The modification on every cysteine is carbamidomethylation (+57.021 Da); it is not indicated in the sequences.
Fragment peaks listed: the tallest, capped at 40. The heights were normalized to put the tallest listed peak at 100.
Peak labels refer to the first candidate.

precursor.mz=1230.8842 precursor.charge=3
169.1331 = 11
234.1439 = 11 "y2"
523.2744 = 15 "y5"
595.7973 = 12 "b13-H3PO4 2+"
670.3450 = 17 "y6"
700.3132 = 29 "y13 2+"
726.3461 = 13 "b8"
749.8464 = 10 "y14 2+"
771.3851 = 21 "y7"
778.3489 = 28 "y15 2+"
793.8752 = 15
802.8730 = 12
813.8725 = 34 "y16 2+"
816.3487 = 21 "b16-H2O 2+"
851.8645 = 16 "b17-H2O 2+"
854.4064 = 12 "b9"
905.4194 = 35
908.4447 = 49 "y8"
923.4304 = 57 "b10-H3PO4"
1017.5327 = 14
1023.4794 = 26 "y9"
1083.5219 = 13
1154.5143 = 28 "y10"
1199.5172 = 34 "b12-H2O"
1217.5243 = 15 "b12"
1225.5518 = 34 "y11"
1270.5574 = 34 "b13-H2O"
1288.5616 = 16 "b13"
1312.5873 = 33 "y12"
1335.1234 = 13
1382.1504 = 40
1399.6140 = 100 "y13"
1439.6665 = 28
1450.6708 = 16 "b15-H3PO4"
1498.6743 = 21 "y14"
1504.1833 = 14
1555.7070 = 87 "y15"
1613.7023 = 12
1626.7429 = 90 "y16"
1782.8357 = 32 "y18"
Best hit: EAGSGPARQS[+79.9663]PVAMETASTGVAGVSSAMDHTFSTTSK [probable]
Modifications: phosphorylation on S10 | Formula: C148H241N44O60PS2 | Theoretical neutral mass: 3689.6339 Da | Error: -0.8 ppm | Intensity explained: 82% | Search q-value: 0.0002 | Source protein: Reticulon-1 (RTN1, Q16799) | Organism: Homo sapiens | Precursor neutral mass: 3689.631 Da | Residues the ladder does not order: E1-R8, S10-V12, M14-T19, G20-V21, S33-T35, S36-K37

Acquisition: Species of origin: Homo sapiens. The sample: material: cancer cell line. Cleavage enzyme: trypsin. Recorded on Q Exactive Plus.